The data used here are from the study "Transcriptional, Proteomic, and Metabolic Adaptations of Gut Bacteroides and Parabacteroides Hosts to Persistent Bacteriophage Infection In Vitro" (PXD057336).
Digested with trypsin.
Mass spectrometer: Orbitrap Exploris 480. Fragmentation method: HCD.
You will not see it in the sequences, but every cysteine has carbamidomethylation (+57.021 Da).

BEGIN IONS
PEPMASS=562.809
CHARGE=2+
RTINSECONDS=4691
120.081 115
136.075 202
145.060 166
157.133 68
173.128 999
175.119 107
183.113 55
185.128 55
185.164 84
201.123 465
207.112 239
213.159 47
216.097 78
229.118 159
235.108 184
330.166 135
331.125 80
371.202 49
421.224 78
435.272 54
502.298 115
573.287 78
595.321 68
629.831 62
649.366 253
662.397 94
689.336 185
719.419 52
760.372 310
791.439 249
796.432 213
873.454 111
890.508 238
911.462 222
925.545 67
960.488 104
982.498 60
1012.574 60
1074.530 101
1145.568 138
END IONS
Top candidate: AYVENIFLR
Probability correct: 0.99
Other candidates: none found
Formula: C53H81N13O14; Theoretical neutral mass: 1123.6026 Da; Share of listed intensity explained: 24%; Cleavages seen: 5 of 8; Species: Bacteroides intestinalis
Peak labels: 175.119 is y1, 435.272 is y3, 662.397 is y5, 791.439 is y6, 890.508 is y7, 235.108 is b2, 207.112 is a2, 120.081 is imm(F), 136.075 is imm(Y)
Probably co-isolated: SLEVIANSLAGFNHSK/3 at m/z 562.96, with 201.123 is b2, 330.166 is b3, 371.202 is y3, 689.336 is y6, 760.372 is y7, 873.454 is y8, 960.488 is y9, 1074.530 is y10, 1145.568 is y11